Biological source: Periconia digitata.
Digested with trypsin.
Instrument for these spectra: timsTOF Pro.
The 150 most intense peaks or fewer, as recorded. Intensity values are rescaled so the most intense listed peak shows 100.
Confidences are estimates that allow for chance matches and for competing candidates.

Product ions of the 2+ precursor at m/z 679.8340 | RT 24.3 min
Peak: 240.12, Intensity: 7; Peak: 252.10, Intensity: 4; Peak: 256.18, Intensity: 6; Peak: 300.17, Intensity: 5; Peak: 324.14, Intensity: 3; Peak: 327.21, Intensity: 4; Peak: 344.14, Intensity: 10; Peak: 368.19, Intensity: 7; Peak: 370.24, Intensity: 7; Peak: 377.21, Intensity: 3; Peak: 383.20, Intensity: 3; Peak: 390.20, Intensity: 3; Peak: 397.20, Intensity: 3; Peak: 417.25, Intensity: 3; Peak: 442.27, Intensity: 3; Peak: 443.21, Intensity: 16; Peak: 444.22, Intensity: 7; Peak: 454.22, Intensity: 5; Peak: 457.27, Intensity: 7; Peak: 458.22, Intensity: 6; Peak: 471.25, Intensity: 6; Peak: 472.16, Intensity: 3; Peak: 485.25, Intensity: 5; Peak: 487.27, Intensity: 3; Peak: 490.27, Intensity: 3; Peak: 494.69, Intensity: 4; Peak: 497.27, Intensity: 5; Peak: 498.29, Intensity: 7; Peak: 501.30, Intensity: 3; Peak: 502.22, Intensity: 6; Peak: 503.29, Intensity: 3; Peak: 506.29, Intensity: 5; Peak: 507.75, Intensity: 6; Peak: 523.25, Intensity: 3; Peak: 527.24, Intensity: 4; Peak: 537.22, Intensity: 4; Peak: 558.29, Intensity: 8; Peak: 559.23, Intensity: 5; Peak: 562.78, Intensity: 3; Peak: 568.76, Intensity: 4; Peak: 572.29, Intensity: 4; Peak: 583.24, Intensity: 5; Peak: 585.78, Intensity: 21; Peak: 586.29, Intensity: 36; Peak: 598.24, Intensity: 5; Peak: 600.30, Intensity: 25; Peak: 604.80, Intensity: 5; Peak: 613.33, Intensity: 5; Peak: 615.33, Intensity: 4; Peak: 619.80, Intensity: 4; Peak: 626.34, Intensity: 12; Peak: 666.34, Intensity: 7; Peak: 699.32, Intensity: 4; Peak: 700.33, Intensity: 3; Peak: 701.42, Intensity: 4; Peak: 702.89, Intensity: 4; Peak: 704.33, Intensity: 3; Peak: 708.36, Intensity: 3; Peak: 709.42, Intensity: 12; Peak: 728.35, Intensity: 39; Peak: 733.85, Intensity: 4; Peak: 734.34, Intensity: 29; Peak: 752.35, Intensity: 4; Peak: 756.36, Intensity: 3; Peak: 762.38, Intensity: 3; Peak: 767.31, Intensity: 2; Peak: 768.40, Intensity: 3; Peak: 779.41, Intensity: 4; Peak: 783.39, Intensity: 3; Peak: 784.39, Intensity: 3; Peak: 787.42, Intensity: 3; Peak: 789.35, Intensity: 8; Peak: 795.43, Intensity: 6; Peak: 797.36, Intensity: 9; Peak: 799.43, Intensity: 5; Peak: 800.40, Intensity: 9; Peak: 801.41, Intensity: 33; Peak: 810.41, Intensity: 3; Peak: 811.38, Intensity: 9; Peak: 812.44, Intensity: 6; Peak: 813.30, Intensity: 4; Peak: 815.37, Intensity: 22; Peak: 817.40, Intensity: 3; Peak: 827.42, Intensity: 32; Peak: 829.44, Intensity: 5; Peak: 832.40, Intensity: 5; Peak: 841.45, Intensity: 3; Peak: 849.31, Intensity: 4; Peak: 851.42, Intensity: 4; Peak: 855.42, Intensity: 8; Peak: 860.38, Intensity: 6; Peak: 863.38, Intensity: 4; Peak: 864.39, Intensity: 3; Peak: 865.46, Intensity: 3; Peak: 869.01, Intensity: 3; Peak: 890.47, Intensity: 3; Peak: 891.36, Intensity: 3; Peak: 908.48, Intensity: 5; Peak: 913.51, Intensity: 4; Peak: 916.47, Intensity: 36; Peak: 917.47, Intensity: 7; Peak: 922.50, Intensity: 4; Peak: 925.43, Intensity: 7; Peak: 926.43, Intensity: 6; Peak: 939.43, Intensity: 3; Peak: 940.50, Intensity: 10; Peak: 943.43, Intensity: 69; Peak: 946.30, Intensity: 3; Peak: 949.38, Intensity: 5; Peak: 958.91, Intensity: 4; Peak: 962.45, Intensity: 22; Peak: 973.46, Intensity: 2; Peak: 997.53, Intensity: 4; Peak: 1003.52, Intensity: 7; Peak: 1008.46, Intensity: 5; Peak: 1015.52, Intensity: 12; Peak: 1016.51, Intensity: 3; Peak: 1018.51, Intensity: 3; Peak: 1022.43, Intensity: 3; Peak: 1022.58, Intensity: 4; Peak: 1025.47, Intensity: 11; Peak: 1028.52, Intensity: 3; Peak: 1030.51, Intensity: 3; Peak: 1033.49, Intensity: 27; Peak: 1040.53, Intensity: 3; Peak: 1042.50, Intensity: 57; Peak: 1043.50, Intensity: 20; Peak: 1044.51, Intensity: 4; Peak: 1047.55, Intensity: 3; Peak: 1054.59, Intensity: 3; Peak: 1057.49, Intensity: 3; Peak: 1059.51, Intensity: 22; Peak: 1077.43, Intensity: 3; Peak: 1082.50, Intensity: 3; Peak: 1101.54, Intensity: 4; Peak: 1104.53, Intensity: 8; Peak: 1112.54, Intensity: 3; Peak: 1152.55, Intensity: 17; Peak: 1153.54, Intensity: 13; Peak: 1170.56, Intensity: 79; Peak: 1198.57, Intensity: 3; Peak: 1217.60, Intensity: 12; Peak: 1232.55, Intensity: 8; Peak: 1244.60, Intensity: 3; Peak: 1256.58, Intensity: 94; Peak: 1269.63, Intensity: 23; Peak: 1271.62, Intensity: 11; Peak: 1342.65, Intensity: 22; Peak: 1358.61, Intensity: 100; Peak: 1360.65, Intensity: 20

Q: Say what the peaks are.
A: b(3) (344.14), b(4) (443.21), b(10)^2 (585.78), b(7)-H2O (797.36), b(7) (815.37), y(8) (916.47), y(8) iso1 (917.47), b(8)-H2O (925.43), b(8)-H2O iso1 (926.43), b(8) (943.43), y(9)-H2O (997.53), b(9)-NH3 (1025.47), b(9) (1042.50), b(9) iso1 (1043.50), b(9) iso2 (1044.51), b(10)-H2O (1152.55), b(10) (1170.56), b(11) (1269.63)

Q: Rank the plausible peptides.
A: {"DDLVDKEQVQVA": "99%"}

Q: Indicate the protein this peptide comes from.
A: Altered inheritance of mitochondria protein 41 (AIM41, A0A9W4UJP0), residues 104 to 115.